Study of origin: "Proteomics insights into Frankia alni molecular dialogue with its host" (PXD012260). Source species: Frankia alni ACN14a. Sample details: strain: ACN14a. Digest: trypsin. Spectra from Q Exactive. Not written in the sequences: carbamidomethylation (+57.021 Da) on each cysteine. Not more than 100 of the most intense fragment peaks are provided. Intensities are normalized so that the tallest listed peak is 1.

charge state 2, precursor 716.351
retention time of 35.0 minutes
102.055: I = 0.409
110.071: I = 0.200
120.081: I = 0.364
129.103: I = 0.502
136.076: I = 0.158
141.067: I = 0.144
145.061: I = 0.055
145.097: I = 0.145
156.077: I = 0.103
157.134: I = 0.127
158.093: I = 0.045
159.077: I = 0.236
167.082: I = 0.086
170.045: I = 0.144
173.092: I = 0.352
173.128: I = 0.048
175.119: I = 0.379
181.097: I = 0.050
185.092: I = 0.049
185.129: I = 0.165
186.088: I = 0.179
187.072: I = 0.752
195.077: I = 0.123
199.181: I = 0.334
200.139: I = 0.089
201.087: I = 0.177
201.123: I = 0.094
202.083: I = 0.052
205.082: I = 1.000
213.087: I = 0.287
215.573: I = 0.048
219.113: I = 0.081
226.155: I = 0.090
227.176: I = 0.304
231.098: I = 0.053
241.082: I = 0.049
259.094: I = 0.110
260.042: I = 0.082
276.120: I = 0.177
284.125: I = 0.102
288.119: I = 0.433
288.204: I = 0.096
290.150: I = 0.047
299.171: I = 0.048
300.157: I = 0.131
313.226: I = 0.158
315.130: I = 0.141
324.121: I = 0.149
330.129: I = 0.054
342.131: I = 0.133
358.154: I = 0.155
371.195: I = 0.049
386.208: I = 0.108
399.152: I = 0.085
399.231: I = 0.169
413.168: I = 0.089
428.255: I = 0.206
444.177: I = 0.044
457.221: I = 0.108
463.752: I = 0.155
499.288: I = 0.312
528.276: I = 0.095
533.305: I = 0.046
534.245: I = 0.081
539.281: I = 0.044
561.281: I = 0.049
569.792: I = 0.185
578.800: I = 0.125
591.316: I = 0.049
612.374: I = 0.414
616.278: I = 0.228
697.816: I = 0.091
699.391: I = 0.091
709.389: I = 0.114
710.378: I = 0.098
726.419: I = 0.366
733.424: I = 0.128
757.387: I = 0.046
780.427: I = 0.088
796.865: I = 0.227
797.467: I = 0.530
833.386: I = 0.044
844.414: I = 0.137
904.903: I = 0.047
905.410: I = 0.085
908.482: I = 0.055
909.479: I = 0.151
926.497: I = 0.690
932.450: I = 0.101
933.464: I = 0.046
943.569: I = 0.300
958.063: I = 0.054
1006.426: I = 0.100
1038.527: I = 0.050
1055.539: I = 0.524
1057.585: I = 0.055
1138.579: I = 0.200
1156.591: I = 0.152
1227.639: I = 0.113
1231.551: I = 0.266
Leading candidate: KALDALNAEETADA, 99%
Monoisotopic mass: 1430.6889 Da
Backbone bonds with an ion: 11 of 13
From protein: Rubrerythrin (Rr) (FRAAL5116, Q0RFI7)
Residues: 133-146
Organism: Frankia alni
Ions assigned: y2 +DA at 205.082 | y3 +A at 276.120 | b2 +KA at 200.139 | b3 +L at 313.226 | b4 +D at 428.255 | b5 +A at 499.288 | b6 +L at 612.374 | b7 +N at 726.419 | b8 +A at 797.467 | b8²⁺ at 399.231 | b9 +E at 926.497 | b9²⁺ at 463.752 | b10 +E at 1055.539 | b10²⁺ at 528.276 | b11 +T at 1156.591 | b11²⁺ at 578.800 | b12 +A at 1227.639 | y2-H2O at 187.072 | b7-NH3 at 709.389 | b8-NH3 at 780.427 | b9-H2O at 908.482 | b9-NH3 at 909.479 | b10-NH3 at 1038.527 | b11-H2O at 1138.579 | b11-H2O²⁺ at 569.792 | int. TA-CO at 145.097 | int. AL-CO at 157.134 | int. NA-CO at 158.093 | int. TA at 173.092 | int. AL at 185.129 | int. NA at 186.088 | int. AE at 201.087 | int. ET-H2O at 213.087 | int. ET at 231.098 | int. EE-H2O at 241.082 | int. EE at 259.094 | int. TAD at 288.119 | int. ALN at 299.171 | int. ALD at 300.157 | int. NAE at 315.130 | int. AEE at 330.129 | int. ALDA at 371.195 | int. NAEE at 444.177 | immonium E at 102.055